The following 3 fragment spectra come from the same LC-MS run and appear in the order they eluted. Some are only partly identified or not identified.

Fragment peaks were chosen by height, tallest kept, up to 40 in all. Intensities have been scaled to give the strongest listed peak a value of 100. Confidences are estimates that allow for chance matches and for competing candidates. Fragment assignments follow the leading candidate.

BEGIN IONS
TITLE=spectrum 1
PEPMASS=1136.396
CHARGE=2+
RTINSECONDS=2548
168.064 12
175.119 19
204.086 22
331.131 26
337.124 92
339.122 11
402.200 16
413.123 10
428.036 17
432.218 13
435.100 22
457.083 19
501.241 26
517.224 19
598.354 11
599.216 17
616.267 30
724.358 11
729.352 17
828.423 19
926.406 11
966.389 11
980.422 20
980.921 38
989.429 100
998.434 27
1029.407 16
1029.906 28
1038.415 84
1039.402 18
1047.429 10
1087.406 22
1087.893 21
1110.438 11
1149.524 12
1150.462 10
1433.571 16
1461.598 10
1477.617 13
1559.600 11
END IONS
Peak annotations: 175.119 (y1) | 432.218 (y3) | 599.216 (y4) | 926.406 (y7) | 402.200 (b4) | 517.224 (b5) | 501.241 (y4-H3PO4) | 616.267 (y5-H3PO4) | 729.352 (y6-H3PO4) | 828.423 (y7-H3PO4) | 1110.438 (y9-H3PO4) | 966.389 (b9-H3PO4) | 1087.406 (precursor-H3PO4^2)
Putative peptide: KASDDS[Phospho]NEHS[Phospho]DVIDS[Phospho]QER 75% / something else 25%

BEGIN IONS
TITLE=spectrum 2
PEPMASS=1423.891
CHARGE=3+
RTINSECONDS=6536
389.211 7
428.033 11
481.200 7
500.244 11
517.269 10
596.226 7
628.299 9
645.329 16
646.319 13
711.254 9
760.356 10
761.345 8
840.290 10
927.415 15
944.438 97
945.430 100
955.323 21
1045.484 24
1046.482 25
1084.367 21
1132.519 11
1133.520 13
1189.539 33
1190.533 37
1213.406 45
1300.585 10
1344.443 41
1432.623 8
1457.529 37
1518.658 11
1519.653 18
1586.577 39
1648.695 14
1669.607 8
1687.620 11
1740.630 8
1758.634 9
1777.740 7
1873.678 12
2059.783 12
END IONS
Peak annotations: 389.211 (y3) | 517.269 (y4) | 645.329 (y5) | 760.356 (y6) | 944.438 (y8) | 1045.484 (y9) | 1132.519 (y10) | 1189.539 (y11) | 1432.623 (y13) | 1519.653 (y14) | 1648.695 (y15) | 1777.740 (y16) | 481.200 (b4) | 596.226 (b5) | 711.254 (b6) | 840.290 (b7) | 955.323 (b8) | 1084.367 (b9) | 1213.406 (b10) | 1344.443 (b11) | 1457.529 (b12) | 1586.577 (b13) | 1687.620 (b14) | 1873.678 (b16) | 500.244 (y4-NH3) | 628.299 (y5-NH3) | 927.415 (y8-NH3) | 1669.607 (b14-H2O) | 1740.630 (b15-H2O) | 1046.482 (y9 13C) | 1133.520 (y10 13C) | 1190.533 (y11 13C)
Putative peptide: DLHDDDEDEEMLETADGESMNTEESN[Deamidated]QGSTPSDQQQNK 70% / DLHDDDEDEEMLETADGESMNTEESNQ[Deamidated]GSTPSDQQQNK 25%
Localization is not certain.

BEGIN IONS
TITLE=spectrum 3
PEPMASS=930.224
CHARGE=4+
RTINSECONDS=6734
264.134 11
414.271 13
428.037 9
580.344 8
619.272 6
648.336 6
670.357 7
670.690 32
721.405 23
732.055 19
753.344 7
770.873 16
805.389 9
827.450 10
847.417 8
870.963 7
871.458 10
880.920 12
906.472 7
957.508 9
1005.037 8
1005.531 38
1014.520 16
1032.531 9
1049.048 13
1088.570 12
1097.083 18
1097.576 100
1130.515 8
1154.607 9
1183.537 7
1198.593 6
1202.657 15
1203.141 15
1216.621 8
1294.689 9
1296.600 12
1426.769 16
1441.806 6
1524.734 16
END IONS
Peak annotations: 1441.806 (y14) | 721.405 (y14^2) | 827.450 (y16^2) | 870.963 (y17^2) | 906.472 (y18^2) | 1005.531 (y20^2) | 670.690 (y20^3) | 1049.048 (y21^2) | 1097.576 (y22^2) | 732.055 (y22^3) | 1202.657 (y24^2) | 1294.689 (y26^2) | 414.271 (b4) | 1130.515 (b10) | 1524.734 (b14) | 805.389 (b23^3) | 1088.570 (y22-H2O^2) | 580.344 (b6-H3PO4) | 1032.531 (b10-H3PO4) | 1216.621 (b12-H3PO4) | 1296.600 (b12-H2O) | 1426.769 (b14-H3PO4) | 871.458 (y17^2 13C)
Putative peptide: IAKTPS[Phospho]PPEEPSPLPSPTASPN[Deamidated]HTLAPASPAPARPR 90%
Molecular formula: C161H258N45O54P

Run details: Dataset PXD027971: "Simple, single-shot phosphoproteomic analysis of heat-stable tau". Organisms in this study: Macaca mulatta and Rattus norvegicus. Conditions of this sample: material: dorsolateral prefrontal cortex; time: 28.6 years of age; age group: aged; extract: heat-stable fraction, TiO2 phosphopeptide enrichment. Protease used: trypsin. Measured on Q Exactive.